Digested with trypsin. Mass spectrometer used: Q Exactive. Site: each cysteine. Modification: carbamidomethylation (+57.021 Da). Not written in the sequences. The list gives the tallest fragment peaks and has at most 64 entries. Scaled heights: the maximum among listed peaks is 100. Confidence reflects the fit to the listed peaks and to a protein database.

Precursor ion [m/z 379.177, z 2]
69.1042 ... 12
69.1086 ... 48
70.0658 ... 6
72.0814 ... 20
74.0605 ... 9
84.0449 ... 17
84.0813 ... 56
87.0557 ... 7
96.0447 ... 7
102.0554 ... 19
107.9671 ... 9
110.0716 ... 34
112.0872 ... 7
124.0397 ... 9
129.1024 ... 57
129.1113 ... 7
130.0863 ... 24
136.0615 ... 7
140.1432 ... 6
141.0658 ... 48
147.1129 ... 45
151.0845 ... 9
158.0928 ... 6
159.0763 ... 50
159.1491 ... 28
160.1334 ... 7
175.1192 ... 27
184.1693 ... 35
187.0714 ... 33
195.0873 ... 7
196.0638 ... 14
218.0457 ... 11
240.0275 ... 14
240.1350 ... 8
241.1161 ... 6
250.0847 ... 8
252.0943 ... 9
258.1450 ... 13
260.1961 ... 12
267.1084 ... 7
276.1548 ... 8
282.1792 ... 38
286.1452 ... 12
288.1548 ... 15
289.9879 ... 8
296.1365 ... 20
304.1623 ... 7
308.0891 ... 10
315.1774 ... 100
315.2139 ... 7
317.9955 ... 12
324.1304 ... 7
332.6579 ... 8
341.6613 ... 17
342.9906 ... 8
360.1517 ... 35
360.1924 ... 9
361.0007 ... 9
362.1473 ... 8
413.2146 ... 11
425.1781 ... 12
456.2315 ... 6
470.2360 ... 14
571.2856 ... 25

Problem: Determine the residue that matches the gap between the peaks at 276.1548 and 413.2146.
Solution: The two peaks differ by 137.0598; this matches histidine (H), residue mass 137.0589.

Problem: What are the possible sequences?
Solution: GETGHEK
Certainty: 0.99

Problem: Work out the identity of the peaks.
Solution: y1 (147.1129), y2 (276.1548), y3 (413.2146), y4 (470.2360), y5 (571.2856), y5^2 (286.1452), b2 (187.0714), y1-18 (129.1024), y1-17 (130.0863), y2-18 (258.1450), y6-18^2 (341.6613), a2 (159.0763), internal TGH (296.1365), internal GHE (324.1304), internal ETGH (425.1781), imm. T (74.0605), imm. E-18 (84.0449), imm. K-17 (84.0813), imm. E (102.0554), imm. H (110.0716)